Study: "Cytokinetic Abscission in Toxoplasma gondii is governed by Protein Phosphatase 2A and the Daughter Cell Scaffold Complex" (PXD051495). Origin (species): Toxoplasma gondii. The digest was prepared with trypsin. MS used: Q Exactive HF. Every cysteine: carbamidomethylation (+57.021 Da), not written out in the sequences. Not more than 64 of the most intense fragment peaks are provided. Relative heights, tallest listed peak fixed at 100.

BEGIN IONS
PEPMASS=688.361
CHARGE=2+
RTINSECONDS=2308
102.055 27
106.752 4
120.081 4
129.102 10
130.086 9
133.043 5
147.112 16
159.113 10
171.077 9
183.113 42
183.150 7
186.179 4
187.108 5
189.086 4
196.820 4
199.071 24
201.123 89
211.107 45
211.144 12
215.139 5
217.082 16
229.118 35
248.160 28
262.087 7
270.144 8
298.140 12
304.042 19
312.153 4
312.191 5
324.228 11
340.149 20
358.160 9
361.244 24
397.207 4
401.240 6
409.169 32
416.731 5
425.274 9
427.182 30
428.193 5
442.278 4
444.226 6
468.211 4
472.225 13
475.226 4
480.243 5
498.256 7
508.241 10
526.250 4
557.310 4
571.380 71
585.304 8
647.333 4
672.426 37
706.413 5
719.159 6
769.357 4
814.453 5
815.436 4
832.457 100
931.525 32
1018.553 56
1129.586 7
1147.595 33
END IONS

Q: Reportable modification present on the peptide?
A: No, there is none to report.

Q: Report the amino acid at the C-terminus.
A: It is lysine (K).

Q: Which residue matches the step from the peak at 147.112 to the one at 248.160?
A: The interval measures 101.048 and matches threonine (T), residue mass 101.048.

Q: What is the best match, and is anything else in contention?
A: EVESVCTPIITK
Posterior probability: 99%
Also possible: none

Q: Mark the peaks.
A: 102.055 is a1, 129.102 is y1-H2O, 130.086 is y1-NH3, 133.043 is imm C(cam), 147.112 is y1, 159.113 is int. SV-CO, 183.150 is int. PI-CO, 187.108 is int. SV, 189.086 is int. ES-CO, 199.071 is int. ES-H2O, 201.123 is a2, 211.107 is b2-H2O, 211.144 is int. PI, 215.139 is int. IT, 217.082 is int. ES, 229.118 is b2, 248.160 is y2, 262.087 is int. CT, 312.191 is int. TPI, 324.228 is int. PII, 340.149 is b3-H2O, 358.160 is b3, 361.244 is y3, 416.731 is y7 2+, 425.274 is int. TPII, 427.182 is b4-H2O, 526.250 is b5-H2O, 571.380 is y5, 672.426 is y6, 814.453 is y7-H2O, 815.436 is y7-NH3, 832.457 is y7, 931.525 is y8, 1018.553 is y9, 1129.586 is y10-H2O, 1147.595 is y10

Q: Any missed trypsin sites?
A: The peptide contains none.

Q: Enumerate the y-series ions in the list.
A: y1, y2, y3, y5, y6, y7, y8, y9 and y10.

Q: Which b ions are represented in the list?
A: b2 and b3.